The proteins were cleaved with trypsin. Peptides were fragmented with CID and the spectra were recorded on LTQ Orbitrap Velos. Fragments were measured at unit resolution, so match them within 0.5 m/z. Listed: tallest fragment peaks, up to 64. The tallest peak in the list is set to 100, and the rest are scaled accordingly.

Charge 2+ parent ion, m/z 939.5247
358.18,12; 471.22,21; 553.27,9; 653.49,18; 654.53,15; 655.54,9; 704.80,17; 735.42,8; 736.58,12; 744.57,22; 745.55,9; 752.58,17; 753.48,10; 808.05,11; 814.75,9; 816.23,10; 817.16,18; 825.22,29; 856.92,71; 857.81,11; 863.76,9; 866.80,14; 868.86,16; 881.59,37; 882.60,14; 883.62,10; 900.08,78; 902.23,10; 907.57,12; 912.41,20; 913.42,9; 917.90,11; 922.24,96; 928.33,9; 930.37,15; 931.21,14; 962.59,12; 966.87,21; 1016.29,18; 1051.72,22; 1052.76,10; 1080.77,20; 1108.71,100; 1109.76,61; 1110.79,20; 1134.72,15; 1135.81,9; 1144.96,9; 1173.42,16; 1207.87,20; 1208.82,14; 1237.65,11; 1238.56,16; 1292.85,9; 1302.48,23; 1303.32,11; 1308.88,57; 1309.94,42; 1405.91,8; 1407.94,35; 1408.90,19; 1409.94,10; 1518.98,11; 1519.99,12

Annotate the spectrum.
* 744.57 = y7
* 881.59 = y8 +H
* 1051.72 = y10 +GI
* 1108.71 = y11 +G
* 1207.87 = y12 +V
* 1308.88 = y13 +T
* 1407.94 = y14 +V
* 704.80 = y14++
* 825.22 = y16++ +QI
* 358.18 = b3 +NDQ
* 471.22 = b4 +I
* 1134.72 = b11
* 1292.85 = b13 +GT
* 1405.91 = b14 +I
* 1518.98 = b15 +I
* 553.27 = b5-NH3
* 653.49 = b6-H2O
* 745.55 = y7 isotope
* 1052.76 = y10 isotope
* 1109.76 = y11 isotope
* 1135.81 = b11 isotope
* 1208.82 = y12 isotope
* 1309.94 = y13 isotope
* 1408.90 = y14 isotope
* 1519.99 = b15 isotope

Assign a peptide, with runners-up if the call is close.
#1 NDQIVTVGGIHGTIINVK, 99%

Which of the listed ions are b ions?
b3, b4, b11, b13, b14 and b15.

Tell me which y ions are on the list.
y7, y8, y10, y11, y12, y13, y14 and y16.

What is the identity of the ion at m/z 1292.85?
Peak at m/z 1292.85, assigned b13: the first 13 residues (NDQIVTVGGIHGT), charge 1+.

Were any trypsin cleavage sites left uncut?
It has none.